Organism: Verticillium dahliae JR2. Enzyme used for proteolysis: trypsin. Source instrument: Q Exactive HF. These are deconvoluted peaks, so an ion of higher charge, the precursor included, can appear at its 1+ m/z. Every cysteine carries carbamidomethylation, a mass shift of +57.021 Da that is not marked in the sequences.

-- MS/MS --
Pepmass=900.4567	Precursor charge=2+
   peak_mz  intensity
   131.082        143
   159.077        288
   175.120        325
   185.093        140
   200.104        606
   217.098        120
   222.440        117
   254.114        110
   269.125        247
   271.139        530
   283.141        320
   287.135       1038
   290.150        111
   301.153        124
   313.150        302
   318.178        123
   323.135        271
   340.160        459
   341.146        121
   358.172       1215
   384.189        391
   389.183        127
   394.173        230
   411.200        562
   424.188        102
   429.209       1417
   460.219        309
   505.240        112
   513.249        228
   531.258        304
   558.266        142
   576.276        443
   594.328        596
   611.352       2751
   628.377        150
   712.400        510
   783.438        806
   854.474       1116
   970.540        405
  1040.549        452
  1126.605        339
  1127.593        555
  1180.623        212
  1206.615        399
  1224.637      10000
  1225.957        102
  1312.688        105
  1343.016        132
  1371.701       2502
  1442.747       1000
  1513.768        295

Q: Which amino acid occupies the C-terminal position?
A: That is arginine (R).

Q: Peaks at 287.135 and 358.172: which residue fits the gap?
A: With a residue mass of 71.037, alanine (A) matches the gap of 71.037.

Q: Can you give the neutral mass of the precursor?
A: Result 1798.899 Da; calc: (m/z − 1.00728) × 2.

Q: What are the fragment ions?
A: 175.12 (y1); 611.35 (y5); 712.40 (y6); 783.44 (y7); 854.47 (y8); 1040.55 (y9); 1127.59 (y10); 1224.64 (y11); 1371.70 (y12); 1442.75 (y13); 1513.77 (y14); 159.08 (b2); 287.14 (b3); 358.17 (b4); 429.21 (b5); 576.28 (b6); 594.33 (y5-NH3); 1206.62 (y11-H2O); 269.13 (b3-H2O); 340.16 (b4-H2O); 341.15 (b4-NH3); 411.20 (b5-H2O); 558.27 (b6-H2O); 131.08 (a2); 185.09 (int. PS); 200.10 (int. AQ); 271.14 (int. AQA); 290.15 (int. AAF); 513.25 (int. PSWAA)

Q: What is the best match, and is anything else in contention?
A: SAQAAFPSWAATPPLER (confidence 0.99)

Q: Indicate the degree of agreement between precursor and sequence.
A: Computed m/z 900.4574, giving -0.8 ppm error.

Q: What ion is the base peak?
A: The identity of the m/z 1224.637 peak is y11: the last 11 residues (PSWAATPPLER), charge 1+.

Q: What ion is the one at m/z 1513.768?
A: The peak at m/z 1513.768 is the ion y14, which here means the last 14 residues (AAFPSWAATPPLER), charge 1+.